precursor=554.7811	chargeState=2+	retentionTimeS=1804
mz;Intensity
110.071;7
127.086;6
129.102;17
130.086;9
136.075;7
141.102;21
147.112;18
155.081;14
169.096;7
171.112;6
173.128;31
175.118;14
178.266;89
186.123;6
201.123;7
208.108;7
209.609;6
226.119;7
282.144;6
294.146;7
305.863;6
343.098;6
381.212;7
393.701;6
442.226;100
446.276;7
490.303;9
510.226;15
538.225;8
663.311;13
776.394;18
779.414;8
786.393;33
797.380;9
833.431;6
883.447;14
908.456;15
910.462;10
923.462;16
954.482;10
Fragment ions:
442.226: y8 2+
786.393: y7
175.118: y1
155.081: b2
883.447: y8
954.482: y9
208.108: b3-H2O
226.119: b3
393.701: y7 2+
127.086: a2
Best candidate: GPAPPAMPQSR (probable, 90%)
Calculated monoisotopic mass: 1107.5495 Da | Mass error: -1.7 ppm | Share of listed intensity explained: 35% | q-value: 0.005 | Protein match: Spectrin beta chain (SPTBN2, A0A096MRI4) | Neutral mass: 1107.548 Da | Order not fixed by the main ion series: G1-P2, P5-S10

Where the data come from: Recorded for this sample: organism: Papio (baboon). Protease: trypsin. These are HCD spectra acquired on Orbitrap Fusion Lumos.